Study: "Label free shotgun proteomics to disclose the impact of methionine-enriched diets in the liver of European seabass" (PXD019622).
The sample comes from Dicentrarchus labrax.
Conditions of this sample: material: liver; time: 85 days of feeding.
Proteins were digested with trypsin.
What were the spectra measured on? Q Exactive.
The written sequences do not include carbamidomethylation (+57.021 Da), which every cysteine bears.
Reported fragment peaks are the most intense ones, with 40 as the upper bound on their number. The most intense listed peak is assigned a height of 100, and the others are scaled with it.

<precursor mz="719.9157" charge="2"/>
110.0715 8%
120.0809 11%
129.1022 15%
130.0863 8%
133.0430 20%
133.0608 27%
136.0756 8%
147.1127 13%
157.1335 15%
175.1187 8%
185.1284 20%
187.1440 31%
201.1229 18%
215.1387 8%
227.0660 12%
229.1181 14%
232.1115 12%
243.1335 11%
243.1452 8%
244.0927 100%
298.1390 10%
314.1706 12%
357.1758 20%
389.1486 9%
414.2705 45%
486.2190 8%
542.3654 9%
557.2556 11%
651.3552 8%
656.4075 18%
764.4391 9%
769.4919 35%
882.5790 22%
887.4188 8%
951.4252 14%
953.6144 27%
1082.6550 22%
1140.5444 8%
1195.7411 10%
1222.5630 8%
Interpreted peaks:
m/z 129.10: y1-H2O
m/z 130.09: y1-NH3
m/z 147.11: y1
m/z 157.13: AI-CO internal
m/z 185.13: AI internal
m/z 215.14: IE-CO internal
m/z 227.07: b2-NH3
m/z 243.13: IE internal
m/z 243.15: NK internal
m/z 244.09: b2
m/z 314.17: IEA internal
m/z 357.18: b3
m/z 414.27: y4
m/z 486.22: b4
m/z 542.37: y5
m/z 557.26: b5
m/z 656.41: y6
m/z 769.49: y7
m/z 882.58: y8
m/z 953.61: y9
m/z 1082.66: y10
m/z 1195.74: y11
Call: DQIEAILNKPGLK
Estimated confidence: 99%
Modifications: none
Molecular formula: C64H111N17O20
Matched intensity: 66%
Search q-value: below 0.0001
Residues whose order the peaks leave open: D1-Q2, P10-L12